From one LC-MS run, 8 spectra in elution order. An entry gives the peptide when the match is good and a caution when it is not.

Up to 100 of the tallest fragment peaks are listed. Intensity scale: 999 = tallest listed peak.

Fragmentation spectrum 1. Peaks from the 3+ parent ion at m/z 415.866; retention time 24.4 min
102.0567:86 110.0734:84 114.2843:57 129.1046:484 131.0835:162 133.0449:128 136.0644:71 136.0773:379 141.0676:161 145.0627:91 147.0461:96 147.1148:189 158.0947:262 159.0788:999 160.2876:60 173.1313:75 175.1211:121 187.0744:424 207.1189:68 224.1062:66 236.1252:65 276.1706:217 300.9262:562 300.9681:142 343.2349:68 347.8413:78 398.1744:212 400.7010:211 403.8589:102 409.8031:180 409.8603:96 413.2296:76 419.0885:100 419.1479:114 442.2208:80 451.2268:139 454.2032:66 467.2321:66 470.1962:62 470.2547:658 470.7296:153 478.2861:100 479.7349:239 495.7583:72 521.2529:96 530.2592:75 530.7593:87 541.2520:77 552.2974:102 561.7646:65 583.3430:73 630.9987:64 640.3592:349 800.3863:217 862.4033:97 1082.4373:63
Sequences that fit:
1) DATGTC(cam)GIGHTR [high, 99%]
Modified residues: carbamidomethylation on C6; Share of listed intensity explained: 52%; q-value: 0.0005; Measured neutral mass: 1244.576 Da; Cleavage: one end was not made by the enzyme; Residues whose order the peaks leave open: D1-A2
What each peak is:
110.07	imm. H
133.04	imm. C(cam)
158.09	y1-NH3
159.08	a2
175.12	y1
187.07	b2
207.12	y3 2+
276.17	y2
400.70	y7 2+
409.86	parent-H2O 3+
413.23	y3
442.22	y8-H2O 2+
451.23	y8 2+
470.25	y4
470.73	y9-H2O 2+
479.73	y9 2+
521.25	y10-H2O 2+
530.26	y10 2+
530.76	y10 2+ isotope
583.34	y5
640.36	y6
800.39	y7

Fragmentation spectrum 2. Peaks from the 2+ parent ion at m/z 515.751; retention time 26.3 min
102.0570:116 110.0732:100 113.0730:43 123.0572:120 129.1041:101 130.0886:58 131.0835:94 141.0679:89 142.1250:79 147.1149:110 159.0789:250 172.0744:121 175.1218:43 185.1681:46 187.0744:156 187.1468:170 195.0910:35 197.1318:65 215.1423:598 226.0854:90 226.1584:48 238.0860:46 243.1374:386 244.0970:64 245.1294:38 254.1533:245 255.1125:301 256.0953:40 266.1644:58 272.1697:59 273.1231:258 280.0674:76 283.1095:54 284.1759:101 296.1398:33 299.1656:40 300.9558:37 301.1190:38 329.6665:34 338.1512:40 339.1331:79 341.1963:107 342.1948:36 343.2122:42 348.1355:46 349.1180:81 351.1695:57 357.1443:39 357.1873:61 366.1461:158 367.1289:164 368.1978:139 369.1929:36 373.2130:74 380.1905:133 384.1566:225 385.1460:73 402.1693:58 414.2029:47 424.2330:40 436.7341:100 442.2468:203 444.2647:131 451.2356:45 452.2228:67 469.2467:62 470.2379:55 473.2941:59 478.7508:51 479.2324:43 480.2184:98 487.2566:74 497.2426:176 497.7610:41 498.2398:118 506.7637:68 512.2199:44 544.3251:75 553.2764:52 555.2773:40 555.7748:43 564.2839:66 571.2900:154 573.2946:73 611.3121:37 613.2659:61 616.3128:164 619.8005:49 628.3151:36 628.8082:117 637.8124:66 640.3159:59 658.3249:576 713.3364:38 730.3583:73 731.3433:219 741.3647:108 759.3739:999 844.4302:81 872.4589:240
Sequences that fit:
1) GEIDGN(deam)TAPR [fairly high, 90%]
Modified residues: deamidation on N6; Share of listed intensity explained: 12%; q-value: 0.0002; Measured neutral mass: 1029.487 Da; Residues whose order the peaks leave open: G1-E2, G5-N6, A8-P9
What each peak is:
102.06	imm. E
159.08	a2
175.12	y1
187.07	b2
343.21	y3
414.20	y8-NH3 2+
444.26	y4
616.31	y6
713.34	y7-H2O
731.34	y7
844.43	y8

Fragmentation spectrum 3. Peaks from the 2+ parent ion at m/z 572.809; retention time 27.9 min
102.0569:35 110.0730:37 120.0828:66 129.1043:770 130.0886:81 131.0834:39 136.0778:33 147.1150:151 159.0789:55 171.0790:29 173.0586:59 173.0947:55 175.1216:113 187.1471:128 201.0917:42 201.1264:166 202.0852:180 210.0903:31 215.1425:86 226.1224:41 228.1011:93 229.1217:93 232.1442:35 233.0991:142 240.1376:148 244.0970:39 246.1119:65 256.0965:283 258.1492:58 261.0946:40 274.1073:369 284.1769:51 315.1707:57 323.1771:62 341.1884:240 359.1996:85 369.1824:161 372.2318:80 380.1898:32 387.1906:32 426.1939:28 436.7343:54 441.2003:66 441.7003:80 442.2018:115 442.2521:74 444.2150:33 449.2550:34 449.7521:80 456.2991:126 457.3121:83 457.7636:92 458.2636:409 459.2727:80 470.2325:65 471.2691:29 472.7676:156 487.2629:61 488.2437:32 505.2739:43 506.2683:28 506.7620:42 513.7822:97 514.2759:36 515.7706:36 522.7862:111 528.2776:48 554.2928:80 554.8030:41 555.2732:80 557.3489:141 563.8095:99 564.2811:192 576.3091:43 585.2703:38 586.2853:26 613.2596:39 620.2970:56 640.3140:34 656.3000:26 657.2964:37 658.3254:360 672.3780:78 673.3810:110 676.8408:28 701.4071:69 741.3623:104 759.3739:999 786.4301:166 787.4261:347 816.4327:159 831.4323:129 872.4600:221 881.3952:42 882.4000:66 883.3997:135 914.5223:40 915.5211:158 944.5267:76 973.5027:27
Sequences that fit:
1) DNKNFQIHK via the M+1 peak [low, 60%]
2) AEKDEIANVR [very low, 20%]
3) something else [very low, 20%]
More than one peptide fits the precursor and some of the fragments.
Measured neutral mass: 1143.603 Da (M+1 peak)
What each peak is, taking the likeliest candidate:
110.07	imm. H
120.08	imm. F
129.10	y1-H2O
130.09	y1-NH3
147.12	y1
202.09	a2
228.10	b4-NH3 2+
284.18	y2
449.26	y7-NH3 2+
449.75	y7-NH3 2+ isotope
457.76	y7 2+
458.26	y7 2+ isotope
506.27	y8-NH3 2+
672.38	y5
673.38	y5 isotope
786.43	y6
787.43	y6 isotope
914.52	y7
915.52	y7 isotope

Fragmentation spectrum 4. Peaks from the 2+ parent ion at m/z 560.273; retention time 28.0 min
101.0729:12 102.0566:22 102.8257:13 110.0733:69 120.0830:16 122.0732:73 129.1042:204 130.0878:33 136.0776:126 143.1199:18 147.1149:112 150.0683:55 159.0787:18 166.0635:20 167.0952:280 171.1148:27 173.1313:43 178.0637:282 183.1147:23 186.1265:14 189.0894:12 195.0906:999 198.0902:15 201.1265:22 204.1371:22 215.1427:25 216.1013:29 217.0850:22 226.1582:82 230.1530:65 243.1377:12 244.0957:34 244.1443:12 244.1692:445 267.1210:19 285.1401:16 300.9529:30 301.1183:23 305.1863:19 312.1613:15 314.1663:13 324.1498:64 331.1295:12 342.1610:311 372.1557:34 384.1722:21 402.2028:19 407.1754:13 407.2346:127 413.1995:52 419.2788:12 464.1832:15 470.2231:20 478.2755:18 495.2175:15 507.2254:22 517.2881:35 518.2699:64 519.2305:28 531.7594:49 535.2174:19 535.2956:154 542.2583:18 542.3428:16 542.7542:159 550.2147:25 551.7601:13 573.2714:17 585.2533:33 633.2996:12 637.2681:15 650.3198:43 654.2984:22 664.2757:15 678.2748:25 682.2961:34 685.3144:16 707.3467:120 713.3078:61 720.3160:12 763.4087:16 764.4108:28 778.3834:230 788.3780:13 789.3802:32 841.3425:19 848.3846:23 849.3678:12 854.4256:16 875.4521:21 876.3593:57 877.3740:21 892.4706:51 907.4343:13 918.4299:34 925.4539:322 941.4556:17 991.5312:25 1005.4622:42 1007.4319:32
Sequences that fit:
1) GHFAGN(deam)QYPK [high, 99%]
Modified residues: deamidation on N6; Share of listed intensity explained: 69%; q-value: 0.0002; Measured neutral mass: 1118.531 Da; Residues whose order the peaks leave open: none
What each peak is:
101.07	imm. Q
110.07	imm. H
120.08	imm. F
129.10	y1-H2O
130.09	y1-NH3
136.08	imm. Y
147.11	y1
167.10	a2
195.09	b2
216.10	N(deam)Q-CO internal
226.16	y2-H2O
244.10	N(deam)Q internal
244.17	y2
285.14	HF internal
301.12	GN(deam)Q internal
314.17	a3
324.15	b3-H2O
342.16	b3
372.16	AGN(deam)Q internal
407.23	y3
413.20	b4
464.18	GN(deam)QY internal
470.22	b5
517.29	y4-H2O
518.27	y4-NH3
531.76	y9 2+
535.30	y4
551.76	parent-NH3 2+
585.25	b6
633.30	y5-NH3
650.32	y5
685.31	a7
707.35	y6
713.31	b7
778.38	y7
925.45	y8

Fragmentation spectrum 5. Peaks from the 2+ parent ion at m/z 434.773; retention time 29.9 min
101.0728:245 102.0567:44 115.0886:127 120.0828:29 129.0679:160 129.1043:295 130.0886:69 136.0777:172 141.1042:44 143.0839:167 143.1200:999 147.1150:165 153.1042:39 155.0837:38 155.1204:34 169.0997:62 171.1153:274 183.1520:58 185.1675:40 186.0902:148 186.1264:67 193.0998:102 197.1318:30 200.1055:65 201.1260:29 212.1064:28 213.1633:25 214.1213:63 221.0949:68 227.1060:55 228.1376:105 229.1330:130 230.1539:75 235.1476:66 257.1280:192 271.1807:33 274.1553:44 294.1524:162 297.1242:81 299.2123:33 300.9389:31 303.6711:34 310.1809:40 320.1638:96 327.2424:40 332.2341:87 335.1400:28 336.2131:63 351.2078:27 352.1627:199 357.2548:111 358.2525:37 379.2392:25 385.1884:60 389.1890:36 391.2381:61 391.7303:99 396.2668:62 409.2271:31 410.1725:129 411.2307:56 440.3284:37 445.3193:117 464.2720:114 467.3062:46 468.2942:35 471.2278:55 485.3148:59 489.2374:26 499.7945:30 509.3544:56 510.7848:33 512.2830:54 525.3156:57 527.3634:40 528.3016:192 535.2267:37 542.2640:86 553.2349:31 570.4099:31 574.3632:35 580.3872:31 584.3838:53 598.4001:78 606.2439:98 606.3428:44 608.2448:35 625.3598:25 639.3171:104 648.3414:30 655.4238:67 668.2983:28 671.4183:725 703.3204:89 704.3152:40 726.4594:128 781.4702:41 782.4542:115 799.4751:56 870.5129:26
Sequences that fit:
1) AAAAVQPIK [fairly high, 90%]
Modified residues: none; Share of listed intensity explained: 18%; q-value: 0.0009; Measured neutral mass: 867.531 Da; Cleavage: one end was not made by the enzyme; Residues whose order the peaks leave open: P7-I8
What each peak is:
101.07	imm. Q
115.09	a2
129.10	y1-H2O
130.09	y1-NH3
143.08	b2
147.12	y1
186.13	a3
214.12	b3
357.25	y3
467.31	y4-H2O
485.31	y4
584.38	y5
655.42	y6
726.46	y7

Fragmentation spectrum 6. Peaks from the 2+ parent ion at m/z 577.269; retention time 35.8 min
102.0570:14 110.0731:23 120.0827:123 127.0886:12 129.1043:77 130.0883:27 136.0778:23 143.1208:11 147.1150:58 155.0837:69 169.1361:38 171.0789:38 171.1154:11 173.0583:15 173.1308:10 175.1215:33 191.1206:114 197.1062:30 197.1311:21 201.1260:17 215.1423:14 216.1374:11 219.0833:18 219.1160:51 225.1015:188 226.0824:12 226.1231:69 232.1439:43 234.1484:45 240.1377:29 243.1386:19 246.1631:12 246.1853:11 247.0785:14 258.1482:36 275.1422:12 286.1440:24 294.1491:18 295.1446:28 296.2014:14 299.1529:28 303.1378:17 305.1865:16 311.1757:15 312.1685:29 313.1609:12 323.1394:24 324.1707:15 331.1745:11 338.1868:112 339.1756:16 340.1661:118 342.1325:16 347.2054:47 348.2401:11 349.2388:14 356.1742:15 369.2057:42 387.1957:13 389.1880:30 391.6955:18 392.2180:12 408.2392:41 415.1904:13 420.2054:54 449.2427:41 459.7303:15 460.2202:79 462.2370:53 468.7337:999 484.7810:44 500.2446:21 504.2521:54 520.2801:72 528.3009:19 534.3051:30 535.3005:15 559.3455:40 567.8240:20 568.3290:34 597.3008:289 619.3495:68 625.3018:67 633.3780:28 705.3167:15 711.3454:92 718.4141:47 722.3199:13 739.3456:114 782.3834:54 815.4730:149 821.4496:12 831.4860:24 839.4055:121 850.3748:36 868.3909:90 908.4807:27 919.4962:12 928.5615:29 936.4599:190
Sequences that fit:
1) N(deam)GLENYDTAR [fairly high, 90%]
Modified residues: deamidation on N1; Share of listed intensity explained: 11%; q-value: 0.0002; Measured neutral mass: 1152.523 Da; Residues whose order the peaks leave open: N1-G2, T8-A9
What each peak is:
102.06	imm. E
136.08	imm. Y
173.06	b2
175.12	y1
258.15	a3
286.14	b3
347.21	y3
387.20	a4
415.19	b4
462.24	y4
625.30	y5
722.32	y6-NH3
739.35	y6
850.37	y7-H2O
868.39	y7

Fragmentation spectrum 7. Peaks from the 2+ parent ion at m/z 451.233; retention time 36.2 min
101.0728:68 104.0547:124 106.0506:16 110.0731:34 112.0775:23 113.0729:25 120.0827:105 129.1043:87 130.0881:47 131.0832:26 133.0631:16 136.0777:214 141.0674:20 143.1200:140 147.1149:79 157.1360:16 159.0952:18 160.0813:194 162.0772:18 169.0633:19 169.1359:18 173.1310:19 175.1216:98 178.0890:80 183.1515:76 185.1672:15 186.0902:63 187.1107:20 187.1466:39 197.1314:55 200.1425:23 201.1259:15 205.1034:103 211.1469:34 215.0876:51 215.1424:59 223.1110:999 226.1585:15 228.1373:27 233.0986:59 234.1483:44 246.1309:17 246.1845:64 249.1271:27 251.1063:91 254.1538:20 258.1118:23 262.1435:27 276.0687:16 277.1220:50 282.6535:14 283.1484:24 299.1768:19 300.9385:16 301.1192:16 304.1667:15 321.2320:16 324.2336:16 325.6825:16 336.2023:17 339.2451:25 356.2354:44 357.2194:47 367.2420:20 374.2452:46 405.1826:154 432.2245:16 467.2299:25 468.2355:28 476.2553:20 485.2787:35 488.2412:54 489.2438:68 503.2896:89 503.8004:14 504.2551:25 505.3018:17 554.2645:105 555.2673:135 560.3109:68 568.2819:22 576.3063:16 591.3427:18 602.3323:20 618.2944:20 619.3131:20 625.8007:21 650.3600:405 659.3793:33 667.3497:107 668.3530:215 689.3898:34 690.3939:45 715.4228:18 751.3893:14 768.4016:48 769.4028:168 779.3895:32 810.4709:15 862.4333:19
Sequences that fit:
1) SYFEQVK via the M+1 peak [high, 99%]
Modified residues: none; Share of listed intensity explained: 44%; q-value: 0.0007; Measured neutral mass: 900.451 Da (M+1 peak); Residues whose order the peaks leave open: S1-Y2
What each peak is:
101.07	imm. Q
120.08	imm. F
129.10	y1-H2O
130.09	y1-NH3
136.08	imm. Y
147.11	y1
223.11	a2
233.10	b2-H2O
246.18	y2
251.11	b2
325.68	y5 2+
356.24	y3-H2O
357.22	y3-NH3
374.25	y3
405.18	FEQ internal
485.28	y4-H2O
503.29	y4
504.26	FEQV internal
650.36	y5

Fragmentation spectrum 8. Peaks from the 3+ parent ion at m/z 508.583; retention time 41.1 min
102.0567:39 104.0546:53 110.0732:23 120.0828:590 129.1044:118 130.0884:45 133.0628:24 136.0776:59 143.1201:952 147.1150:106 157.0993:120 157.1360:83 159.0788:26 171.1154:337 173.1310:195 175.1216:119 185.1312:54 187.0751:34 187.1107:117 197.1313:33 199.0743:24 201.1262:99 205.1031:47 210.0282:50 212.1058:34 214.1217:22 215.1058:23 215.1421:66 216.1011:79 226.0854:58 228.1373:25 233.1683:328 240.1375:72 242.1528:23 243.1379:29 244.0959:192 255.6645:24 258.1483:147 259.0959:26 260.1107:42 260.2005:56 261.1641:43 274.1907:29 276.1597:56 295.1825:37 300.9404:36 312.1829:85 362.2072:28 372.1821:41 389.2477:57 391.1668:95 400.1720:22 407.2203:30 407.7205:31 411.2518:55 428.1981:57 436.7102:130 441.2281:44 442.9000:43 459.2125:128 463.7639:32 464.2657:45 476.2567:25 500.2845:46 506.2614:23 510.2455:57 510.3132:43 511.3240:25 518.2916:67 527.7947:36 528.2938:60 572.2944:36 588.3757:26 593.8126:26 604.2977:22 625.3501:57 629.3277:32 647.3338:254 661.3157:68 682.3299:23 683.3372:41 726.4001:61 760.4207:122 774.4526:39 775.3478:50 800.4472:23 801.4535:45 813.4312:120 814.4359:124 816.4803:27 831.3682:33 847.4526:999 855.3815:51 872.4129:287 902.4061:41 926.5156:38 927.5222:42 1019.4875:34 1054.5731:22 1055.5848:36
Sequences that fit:
1) FINEFPNGYEHR via the M+1 peak [high, 98%]
Modified residues: none; Share of listed intensity explained: 24%; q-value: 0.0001; Measured neutral mass: 1522.727 Da (M+1 peak); Residues whose order the peaks leave open: F1-I2, N3-E4, P6-N7
What each peak is:
102.06	imm. E
110.07	imm. H
120.08	imm. F
136.08	imm. Y
175.12	y1
233.17	a2
261.16	b2
312.18	y2
391.17	NEF internal
428.20	y7-NH3 2+
436.71	y7 2+
441.23	y3
510.25	y8 2+
604.30	y4
661.32	y5
855.38	y7-NH3
872.41	y7
1019.49	y8

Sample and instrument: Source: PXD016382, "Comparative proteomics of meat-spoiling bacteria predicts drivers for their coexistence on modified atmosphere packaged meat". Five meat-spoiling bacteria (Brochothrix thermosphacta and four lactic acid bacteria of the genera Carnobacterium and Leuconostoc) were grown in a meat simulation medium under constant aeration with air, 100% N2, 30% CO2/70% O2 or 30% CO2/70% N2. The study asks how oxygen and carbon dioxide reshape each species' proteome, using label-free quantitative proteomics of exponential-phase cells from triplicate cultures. Sample details: material: bacterial cells; medium: meat simulation medium; time: exponential growth phase. Protein digestion was performed with trypsin. Instrument used: Q Exactive HF-X. Fragmentation used: HCD.